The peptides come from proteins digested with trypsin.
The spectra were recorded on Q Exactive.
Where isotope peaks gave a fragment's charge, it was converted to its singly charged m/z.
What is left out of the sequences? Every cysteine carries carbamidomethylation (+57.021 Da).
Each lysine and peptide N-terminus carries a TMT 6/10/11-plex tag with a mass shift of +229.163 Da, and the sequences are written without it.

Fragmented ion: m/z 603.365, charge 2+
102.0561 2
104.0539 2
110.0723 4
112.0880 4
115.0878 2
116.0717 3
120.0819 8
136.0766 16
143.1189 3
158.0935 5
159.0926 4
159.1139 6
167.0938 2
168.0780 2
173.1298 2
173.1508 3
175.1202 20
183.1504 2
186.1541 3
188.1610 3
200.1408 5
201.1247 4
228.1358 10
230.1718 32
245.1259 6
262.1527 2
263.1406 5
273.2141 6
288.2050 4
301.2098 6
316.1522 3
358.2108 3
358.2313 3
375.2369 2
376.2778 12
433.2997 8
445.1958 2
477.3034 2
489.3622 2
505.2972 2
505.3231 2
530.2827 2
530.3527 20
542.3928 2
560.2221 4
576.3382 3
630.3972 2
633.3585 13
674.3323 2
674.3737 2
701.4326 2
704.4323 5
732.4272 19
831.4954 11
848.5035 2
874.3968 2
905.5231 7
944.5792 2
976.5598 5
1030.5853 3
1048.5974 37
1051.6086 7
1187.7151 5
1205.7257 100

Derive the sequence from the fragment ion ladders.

Precursor (2+) at m/z 603.365: neutral mass 1204.715 Da.

y series read C-terminus first; origin at water plus a proton (19.018):
y1 175.1202: +156.1024 = R
y2 262.1527: +87.0325 = S
y3 375.2369: +113.0842 = L/I
y(n) 630.3972: +255.1603 = a gap, perhaps R + V
y(n) 701.4326: +71.0354 = A
y(n) 848.5035: +147.0709 = F
y(n) 905.5231: +57.0196 = G
Final y -> MH+: 300.20 = A with the terminal +229.16

Start at 1.007 (a proton) and follow the b series from the N-terminus:
b1 301.2098: +300.2025 = A with the terminal +229.16
b2 358.2313: +57.0215 = G
b3 505.2972: +147.0659 = F
b4 576.3382: +71.0410 = A
b5 633.3585: +57.0203 = G
b6 732.4272: +99.0687 = V
b7 831.4954: +99.0682 = V
b8 944.5792: +113.0838 = L/I
MH+ - H2O - last b ion: 243.13 = a gap, perhaps R + S

Peptide: AGFAGVVLSR | calculated mass: 1204.713 Da. These steps cannot tell L from I.

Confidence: 0.99
Ions assigned:
112.0880,imm(R-17)
120.0819,imm(F)
158.0935,y1-17
175.1202,y1
228.1358,AGV internal
230.1718,cleaved tag
245.1259,y2-17
262.1527,y2
273.2141,a1
301.2098,b1
358.2108,y3-17
358.2313,b2
375.2369,y3
477.3034,a3
505.2972,b3
576.3382,b4
630.3972,y6
633.3585,b5
701.4326,y7
704.4323,a6
732.4272,b6
831.4954,b7
848.5035,y8
905.5231,y9
944.5792,b8
1205.7257,precursor